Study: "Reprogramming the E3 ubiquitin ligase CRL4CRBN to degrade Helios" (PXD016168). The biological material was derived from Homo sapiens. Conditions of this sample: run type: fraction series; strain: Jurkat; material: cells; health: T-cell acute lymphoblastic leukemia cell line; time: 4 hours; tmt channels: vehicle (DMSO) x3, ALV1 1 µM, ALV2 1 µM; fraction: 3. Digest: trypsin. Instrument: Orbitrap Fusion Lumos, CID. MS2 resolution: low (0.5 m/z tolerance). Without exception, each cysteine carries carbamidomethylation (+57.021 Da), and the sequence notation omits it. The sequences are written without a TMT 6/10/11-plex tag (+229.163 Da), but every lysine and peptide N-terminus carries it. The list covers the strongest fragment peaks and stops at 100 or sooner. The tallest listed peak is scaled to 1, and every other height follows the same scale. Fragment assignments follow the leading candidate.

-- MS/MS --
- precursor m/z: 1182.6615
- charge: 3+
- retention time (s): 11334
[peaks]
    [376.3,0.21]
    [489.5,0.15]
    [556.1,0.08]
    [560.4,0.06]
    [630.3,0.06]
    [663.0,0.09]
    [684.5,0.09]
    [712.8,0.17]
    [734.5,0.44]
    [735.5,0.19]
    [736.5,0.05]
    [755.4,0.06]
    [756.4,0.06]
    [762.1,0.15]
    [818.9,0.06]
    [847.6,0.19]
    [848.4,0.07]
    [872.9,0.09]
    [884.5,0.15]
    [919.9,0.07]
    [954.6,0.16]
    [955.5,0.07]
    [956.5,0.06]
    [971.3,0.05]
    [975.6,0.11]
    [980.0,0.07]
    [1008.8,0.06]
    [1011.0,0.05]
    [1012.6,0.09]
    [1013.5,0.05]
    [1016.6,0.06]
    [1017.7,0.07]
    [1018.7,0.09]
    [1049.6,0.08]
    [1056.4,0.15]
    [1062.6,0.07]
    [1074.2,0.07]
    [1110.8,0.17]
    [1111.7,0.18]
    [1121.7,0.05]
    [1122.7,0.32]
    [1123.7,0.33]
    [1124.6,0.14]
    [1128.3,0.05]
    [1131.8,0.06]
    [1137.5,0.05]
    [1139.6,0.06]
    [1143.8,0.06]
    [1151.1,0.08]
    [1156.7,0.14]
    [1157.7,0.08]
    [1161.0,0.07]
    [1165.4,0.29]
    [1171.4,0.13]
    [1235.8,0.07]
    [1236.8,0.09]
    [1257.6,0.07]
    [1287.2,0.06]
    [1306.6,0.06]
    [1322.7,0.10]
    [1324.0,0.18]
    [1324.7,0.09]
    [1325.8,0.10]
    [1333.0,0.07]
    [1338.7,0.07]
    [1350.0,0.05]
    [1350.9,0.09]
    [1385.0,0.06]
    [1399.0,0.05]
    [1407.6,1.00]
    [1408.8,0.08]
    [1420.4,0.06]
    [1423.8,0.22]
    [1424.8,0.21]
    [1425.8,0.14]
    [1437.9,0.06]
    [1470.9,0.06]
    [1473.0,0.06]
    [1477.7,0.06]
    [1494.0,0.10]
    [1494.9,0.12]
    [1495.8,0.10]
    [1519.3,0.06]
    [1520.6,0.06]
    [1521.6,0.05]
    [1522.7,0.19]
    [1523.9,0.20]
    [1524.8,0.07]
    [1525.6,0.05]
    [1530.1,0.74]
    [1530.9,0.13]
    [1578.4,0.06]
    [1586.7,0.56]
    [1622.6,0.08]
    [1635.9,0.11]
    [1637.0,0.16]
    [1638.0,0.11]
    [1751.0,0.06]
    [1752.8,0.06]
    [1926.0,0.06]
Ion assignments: y1 = 376.3, y2 = 489.5, b11(2+) = 663.0, b4 = 684.5, y4 = 734.5, y4 M+1 = 735.5, b5 = 755.4, b13(2+) = 762.1, y5 = 847.6, b7 = 954.6, b7 M+1 = 955.5, y6 = 975.6, y16(2+) = 1012.6, b9 = 1110.8, y18(2+) = 1111.7, y7 = 1122.7, y8 = 1235.8, y9 = 1322.7, b12 = 1423.8, b12 M+1 = 1424.8, y11 = 1494.0, a13 = 1494.9, b14 = 1635.9, b15 = 1751.0
Candidates, best first:
- LDLLAQAGVDVVVLDSSQGNSIFQINMIK (prob. 0.99)
Formula: C152[13C]8H267N37[15N]2O48S | Calculated monoisotopic mass: 3544.9581 Da | Mass error: +1.3 ppm | Share of listed intensity explained: 30% | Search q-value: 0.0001 | Protein match: Inosine-5'-monophosphate dehydrogenase 2 (IMPDH2, P12268) | Precursor neutral mass: 3544.963 Da